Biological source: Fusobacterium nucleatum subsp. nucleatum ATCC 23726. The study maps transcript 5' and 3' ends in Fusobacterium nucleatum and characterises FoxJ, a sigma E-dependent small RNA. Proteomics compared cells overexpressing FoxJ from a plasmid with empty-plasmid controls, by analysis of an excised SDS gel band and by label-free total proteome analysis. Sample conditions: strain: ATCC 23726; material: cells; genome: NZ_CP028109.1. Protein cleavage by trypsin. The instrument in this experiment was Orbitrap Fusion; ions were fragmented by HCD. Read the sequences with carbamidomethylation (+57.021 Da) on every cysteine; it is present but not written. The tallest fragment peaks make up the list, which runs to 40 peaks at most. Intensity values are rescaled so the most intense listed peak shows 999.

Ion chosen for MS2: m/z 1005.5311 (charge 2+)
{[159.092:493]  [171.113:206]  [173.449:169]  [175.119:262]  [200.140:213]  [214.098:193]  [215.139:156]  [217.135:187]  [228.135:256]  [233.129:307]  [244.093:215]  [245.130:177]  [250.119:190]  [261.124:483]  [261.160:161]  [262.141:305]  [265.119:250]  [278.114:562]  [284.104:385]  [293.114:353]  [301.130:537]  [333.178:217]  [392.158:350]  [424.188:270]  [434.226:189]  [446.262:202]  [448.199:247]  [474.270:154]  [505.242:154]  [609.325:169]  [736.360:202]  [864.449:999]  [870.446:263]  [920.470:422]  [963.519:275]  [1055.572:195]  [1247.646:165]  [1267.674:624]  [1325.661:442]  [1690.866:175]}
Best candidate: NYNINITTIVPGYIATDK
Confidence: good, 90%
Not ruled out: nothing close
Modified residues: none
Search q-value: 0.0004
Peaks accounted for: a2 (250.119), y2 (262.141), b2 (278.114), b3 (392.158), y4 (434.226), b4 (505.242), y8 (864.449), y9 (963.519)